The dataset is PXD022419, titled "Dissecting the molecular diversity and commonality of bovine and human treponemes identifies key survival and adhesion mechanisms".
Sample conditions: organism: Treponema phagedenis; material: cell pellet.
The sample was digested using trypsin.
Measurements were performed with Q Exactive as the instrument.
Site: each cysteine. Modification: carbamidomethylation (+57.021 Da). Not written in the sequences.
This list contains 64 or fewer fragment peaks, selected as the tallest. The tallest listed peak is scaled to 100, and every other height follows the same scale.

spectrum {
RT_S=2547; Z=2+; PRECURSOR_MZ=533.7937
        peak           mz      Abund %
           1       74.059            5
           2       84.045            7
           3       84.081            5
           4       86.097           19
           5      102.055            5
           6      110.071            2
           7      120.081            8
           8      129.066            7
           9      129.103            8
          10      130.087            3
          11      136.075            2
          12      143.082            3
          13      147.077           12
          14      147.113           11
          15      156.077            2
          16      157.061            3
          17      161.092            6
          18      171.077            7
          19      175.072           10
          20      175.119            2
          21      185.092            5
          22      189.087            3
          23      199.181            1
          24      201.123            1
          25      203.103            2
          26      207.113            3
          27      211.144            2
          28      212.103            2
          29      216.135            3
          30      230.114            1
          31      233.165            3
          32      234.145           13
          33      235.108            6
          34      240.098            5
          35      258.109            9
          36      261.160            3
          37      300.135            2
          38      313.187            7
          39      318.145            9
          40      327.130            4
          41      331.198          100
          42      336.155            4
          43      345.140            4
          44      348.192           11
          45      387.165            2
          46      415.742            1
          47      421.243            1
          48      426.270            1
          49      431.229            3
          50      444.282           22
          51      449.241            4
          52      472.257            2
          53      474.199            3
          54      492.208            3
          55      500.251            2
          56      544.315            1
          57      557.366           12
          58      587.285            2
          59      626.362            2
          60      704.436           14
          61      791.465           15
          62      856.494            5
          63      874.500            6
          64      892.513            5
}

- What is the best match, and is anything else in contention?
  SSTSFIIPSK
Match confidence: 99%

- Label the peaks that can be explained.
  {"74.059": "T immonium", "84.081": "K-NH3 immonium", "86.097": "L/I immonium", "120.081": "F immonium", "129.103": "y1-H2O", "130.087": "y1-NH3", "147.077": "a2", "147.113": "y1", "157.061": "b2-H2O", "161.092": "internal ST-CO", "171.077": "internal ST-H2O", "175.072": "b2", "185.092": "internal PS", "189.087": "internal ST", "207.113": "internal SF-CO", "211.144": "internal IP", "216.135": "y2-H2O", "233.165": "internal FI-CO", "234.145": "y2", "235.108": "internal SF", "258.109": "b3-H2O", "261.160": "internal FI", "313.187": "y3-H2O", "318.145": "internal TSF-H2O", "331.198": "y3", "336.155": "internal TSF", "345.140": "b4-H2O", "348.192": "internal SFI", "426.270": "y4-H2O", "444.282": "y4", "449.241": "internal TSFI", "492.208": "b5-H2O", "557.366": "y5", "704.436": "y6", "791.465": "y7", "874.500": "y8-H2O", "892.513": "y8"}

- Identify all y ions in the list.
  y1, y2, y3, y4, y5, y6, y7 and y8.

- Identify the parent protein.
  Alpha-2-macroglobulin family protein (FUT82_11805, A0AAE6IUK4, Treponema phagedenis), residues 229 to 238; the same sequence is also encoded elsewhere (other genes: 1).

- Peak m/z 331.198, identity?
  The peak at m/z 331.198 is assigned to y3, which represents the last 3 residues (PSK), charge 1+.